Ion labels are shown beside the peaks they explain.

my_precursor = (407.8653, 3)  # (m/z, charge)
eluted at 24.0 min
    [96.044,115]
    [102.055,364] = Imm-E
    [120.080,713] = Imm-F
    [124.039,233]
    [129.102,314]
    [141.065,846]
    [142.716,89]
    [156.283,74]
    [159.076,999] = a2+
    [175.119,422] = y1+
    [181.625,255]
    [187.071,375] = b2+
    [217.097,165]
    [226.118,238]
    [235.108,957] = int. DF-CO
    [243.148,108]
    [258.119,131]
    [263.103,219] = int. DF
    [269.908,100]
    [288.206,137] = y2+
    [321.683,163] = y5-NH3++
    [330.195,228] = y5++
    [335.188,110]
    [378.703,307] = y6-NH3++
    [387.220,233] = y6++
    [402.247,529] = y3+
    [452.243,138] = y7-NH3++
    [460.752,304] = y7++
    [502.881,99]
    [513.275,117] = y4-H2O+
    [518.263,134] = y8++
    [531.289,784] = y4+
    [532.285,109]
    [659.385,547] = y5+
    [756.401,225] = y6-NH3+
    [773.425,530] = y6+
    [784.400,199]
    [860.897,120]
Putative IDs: {"GEDFNKENLR": 0.99}
Calculated mass: 1220.5786 Da; Error: -3.7 ppm; Cleavages seen: 8 of 9; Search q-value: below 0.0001; Measured neutral mass: 1220.574 Da; Stretches of unproven order: G1-E2

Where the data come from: Sample species: Arabidopsis thaliana. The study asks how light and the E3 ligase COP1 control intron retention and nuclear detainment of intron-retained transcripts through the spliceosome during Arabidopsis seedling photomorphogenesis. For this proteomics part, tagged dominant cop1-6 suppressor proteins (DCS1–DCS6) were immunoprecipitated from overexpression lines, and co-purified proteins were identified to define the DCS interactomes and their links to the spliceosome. The sample: genotype: DCS2 overexpression (YFP tag); treatment: immunoprecipitation bait DCS2 (YFP tag). Digestion was done with trypsin. Run on Orbitrap Fusion, fragmented with HCD.